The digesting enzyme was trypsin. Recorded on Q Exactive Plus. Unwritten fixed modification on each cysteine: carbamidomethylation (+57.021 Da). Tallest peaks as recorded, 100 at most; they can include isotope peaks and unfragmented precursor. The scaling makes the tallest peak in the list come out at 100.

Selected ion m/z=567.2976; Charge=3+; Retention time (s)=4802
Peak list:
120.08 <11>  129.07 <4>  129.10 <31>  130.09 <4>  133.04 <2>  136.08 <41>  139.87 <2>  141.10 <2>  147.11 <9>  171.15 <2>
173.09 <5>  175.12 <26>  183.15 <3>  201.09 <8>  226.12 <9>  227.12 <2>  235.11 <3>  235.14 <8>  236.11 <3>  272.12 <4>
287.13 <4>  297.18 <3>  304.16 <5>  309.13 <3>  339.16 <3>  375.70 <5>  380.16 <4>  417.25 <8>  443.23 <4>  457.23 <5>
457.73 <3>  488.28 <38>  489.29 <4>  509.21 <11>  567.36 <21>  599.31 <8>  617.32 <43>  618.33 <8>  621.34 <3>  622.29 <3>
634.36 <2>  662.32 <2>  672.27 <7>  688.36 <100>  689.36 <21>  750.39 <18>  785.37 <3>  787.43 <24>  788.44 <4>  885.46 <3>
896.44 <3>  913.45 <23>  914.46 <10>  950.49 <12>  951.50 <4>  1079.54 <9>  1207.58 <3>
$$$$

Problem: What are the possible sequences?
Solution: KIGGHGAEYVAEALER (confidence 99%)

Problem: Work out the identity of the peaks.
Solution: [(129.07, "internal-GA"), (136.08, "immonium Y"), (141.10, "b3-H2O++"), (173.09, "internal-AE-CO"), (175.12, "y1"), (201.09, "internal-AE"), (272.12, "internal-AEA"), (287.13, "y2-NH3"), (304.16, "y2"), (309.13, "internal-GGHG"), (375.70, "b8++"), (417.25, "y3"), (457.23, "b9++"), (457.73, "b9++ isotope"), (488.28, "y4"), (489.29, "y4 isotope"), (599.31, "y5-H2O"), (617.32, "y5"), (618.33, "y5 isotope"), (621.34, "b7"), (688.36, "y6"), (689.36, "y6 isotope"), (750.39, "b8"), (787.43, "y7"), (788.44, "y7 isotope"), (885.46, "a9"), (913.45, "b9"), (914.46, "b9 isotope"), (950.49, "y8"), (951.50, "y8 isotope"), (1079.54, "y9"), (1207.58, "y11")]

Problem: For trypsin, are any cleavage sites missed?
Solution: 1 skipped, after K1.